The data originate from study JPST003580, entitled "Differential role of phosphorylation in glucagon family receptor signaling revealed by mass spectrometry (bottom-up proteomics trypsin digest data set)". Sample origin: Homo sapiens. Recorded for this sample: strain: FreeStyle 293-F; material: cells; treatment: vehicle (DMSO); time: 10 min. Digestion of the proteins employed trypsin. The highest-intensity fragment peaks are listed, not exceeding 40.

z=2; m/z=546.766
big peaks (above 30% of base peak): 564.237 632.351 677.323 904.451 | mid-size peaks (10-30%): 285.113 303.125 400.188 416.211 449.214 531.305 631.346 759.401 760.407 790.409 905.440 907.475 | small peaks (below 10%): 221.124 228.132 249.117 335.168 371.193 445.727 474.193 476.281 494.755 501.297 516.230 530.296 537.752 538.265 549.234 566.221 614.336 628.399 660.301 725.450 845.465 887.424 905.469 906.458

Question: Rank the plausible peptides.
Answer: STNILDNMGK
Posterior probability: 99%

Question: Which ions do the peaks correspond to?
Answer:
- 677.323: y6
- 564.237: y5
- 904.451: y8
- 790.409: y7
- 449.214: y4
- 285.113: b3-H2O
- 303.125: b3
- 416.211: b4
- 335.168: y3
- 537.752: p-H2O^2
- 228.132: internal-NI
- 538.265: p-NH3^2
- 660.301: y6-NH3
- 887.424: y8-NH3

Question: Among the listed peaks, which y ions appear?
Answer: y3, y4, y5, y6, y7 and y8.

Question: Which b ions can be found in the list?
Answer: b3 and b4.